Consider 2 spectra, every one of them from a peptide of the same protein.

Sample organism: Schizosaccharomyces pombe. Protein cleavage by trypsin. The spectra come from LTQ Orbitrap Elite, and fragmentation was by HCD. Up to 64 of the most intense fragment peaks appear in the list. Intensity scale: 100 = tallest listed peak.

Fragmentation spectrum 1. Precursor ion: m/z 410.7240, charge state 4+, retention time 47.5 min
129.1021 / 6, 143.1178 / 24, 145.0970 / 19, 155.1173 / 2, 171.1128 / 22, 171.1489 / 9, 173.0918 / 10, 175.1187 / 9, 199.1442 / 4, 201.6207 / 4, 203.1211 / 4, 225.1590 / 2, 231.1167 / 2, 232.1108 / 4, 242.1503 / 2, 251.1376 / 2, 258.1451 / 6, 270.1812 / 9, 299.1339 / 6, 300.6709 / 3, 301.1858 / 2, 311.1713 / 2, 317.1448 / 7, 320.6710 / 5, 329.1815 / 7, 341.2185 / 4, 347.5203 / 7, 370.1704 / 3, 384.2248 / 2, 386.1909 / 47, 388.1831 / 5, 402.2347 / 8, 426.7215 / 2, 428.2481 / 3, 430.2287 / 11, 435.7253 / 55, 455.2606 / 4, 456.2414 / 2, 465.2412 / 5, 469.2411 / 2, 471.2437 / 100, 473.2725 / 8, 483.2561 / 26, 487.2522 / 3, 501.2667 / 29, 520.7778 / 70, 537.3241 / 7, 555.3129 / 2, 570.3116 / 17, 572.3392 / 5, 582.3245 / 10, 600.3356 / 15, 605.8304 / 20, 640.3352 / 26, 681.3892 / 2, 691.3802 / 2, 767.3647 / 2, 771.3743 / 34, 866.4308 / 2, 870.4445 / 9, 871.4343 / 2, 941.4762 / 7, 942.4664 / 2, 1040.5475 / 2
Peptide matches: {"TASGIAVVAVMCKPHR": "near certain, 99%"}
Labelled peaks: 143.1178 = internal GI-CO, 145.0970 = a2, 171.1128 = internal GI, 171.1489 = internal VV-CO, 173.0918 = b2, 175.1187 = y1, 199.1442 = internal VV, 203.1211 = internal VM-CO, 231.1167 = internal VM, 232.1108 = internal CK, 242.1503 = internal GIA, 258.1451 = internal SGI, 270.1812 = internal AVV, 299.1339 = b4-H2O, 317.1448 = b4, 320.6710 = y5++, 329.1815 = internal ASGI, 341.2185 = internal GIAV, 347.5203 = y9+++, 386.1909 = y6++, 402.2347 = a5, 430.2287 = b5, 435.7253 = y7++, 471.2437 = y8++, 473.2725 = a6, 483.2561 = b6-H2O, 501.2667 = b6, 520.7778 = y9++, 537.3241 = y4, 570.3116 = y10++, 572.3392 = a7, 582.3245 = b7-H2O, 600.3356 = b7, 605.8304 = y11++, 640.3352 = y5, 681.3892 = b8-H2O, 771.3743 = y6, 870.4445 = y7, 941.4762 = y8, 1040.5475 = y9

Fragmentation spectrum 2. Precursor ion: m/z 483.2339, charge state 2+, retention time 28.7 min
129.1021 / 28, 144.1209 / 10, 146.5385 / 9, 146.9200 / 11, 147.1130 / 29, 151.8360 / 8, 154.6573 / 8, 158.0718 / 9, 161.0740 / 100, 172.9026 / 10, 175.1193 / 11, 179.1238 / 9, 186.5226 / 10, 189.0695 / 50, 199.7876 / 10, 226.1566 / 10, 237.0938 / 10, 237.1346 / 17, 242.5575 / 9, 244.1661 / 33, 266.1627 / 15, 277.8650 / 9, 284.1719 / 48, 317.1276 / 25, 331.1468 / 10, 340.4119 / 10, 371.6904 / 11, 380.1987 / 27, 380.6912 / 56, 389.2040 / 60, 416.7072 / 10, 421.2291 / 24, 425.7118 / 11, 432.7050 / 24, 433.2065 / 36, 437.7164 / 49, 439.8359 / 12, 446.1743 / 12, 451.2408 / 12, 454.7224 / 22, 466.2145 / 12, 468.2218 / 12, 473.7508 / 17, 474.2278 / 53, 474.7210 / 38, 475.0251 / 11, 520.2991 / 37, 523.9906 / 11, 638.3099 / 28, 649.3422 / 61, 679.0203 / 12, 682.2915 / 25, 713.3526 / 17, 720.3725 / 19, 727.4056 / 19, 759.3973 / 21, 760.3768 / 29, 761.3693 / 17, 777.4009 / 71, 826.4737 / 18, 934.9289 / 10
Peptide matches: {"GMQEVHHK": "near certain, 99%"}
Labelled peaks: 129.1021 = y1-H2O, 147.1130 = y1, 161.0740 = a2, 189.0695 = b2, 237.1346 = internal VH, 266.1627 = y2-H2O, 284.1719 = y2, 317.1276 = b3, 380.1987 = y6-H2O++, 380.6912 = y6-NH3++, 389.2040 = y6++, 421.2291 = y3, 446.1743 = b4, 454.7224 = y7++, 474.2278 = prec-H2O++, 474.7210 = prec-NH3++, 520.2991 = y4, 649.3422 = y5, 682.2915 = b6, 759.3973 = y6-H2O, 760.3768 = y6-NH3, 777.4009 = y6

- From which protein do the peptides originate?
  Elongator complex protein 3 (elp3, O14023).

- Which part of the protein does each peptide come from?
  TASGIAVVAVMCKPHR (80-95), GMQEVHHK (404-411).

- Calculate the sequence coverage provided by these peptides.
  24/544 residues (4%).